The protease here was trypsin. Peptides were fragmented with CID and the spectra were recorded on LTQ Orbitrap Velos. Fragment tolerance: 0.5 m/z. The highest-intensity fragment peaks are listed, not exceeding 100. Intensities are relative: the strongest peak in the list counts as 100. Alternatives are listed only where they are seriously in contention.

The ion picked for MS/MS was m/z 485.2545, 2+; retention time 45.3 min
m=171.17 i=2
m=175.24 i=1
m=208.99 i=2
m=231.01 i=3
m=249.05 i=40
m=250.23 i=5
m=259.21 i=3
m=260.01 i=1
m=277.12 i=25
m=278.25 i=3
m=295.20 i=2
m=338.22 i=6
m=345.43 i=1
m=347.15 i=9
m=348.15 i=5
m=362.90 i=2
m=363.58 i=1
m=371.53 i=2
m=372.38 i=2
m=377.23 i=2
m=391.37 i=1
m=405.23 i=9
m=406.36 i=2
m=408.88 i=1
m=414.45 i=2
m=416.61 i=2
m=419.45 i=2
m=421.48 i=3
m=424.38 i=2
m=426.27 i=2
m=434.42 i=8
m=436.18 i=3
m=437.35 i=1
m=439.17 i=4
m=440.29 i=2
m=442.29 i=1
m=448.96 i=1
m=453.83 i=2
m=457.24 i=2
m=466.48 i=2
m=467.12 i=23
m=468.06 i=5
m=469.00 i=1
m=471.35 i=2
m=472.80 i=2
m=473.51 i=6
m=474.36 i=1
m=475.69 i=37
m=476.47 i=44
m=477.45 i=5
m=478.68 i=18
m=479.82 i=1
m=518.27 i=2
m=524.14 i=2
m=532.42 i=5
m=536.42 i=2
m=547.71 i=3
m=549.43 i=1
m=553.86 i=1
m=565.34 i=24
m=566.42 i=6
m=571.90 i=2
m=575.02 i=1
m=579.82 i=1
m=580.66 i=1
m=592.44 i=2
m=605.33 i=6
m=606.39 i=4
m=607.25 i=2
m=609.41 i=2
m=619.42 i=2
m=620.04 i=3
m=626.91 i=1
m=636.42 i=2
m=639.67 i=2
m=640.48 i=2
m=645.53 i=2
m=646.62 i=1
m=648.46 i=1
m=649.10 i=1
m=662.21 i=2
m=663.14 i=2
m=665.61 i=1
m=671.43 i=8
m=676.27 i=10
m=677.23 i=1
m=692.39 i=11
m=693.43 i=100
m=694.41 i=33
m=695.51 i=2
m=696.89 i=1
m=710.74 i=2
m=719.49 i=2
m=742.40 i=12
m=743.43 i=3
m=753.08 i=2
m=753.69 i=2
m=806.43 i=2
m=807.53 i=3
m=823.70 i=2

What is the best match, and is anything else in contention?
{"YLQMSSLK": "firm, 99%"}

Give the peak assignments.
a2 (249.05) | b2-H2O (259.21) | b2 (277.12) | y3 (347.15) | b3 (405.23) | b3+i (406.36) | y4 (434.42) | precursor-H2O^2 (476.47) | b4-H2O (518.27) | y5 (565.34) | y5+i (566.42) | b5-H2O (605.33) | y6-NH3 (676.27) | y6-NH3+i (677.23) | b6-H2O (692.39) | y6 (693.43) | y6+i (694.41)

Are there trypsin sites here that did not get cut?
None present.

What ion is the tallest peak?
m/z 693.43 is assigned as y6, that is, the last 6 residues (QMSSLK), charge 1+.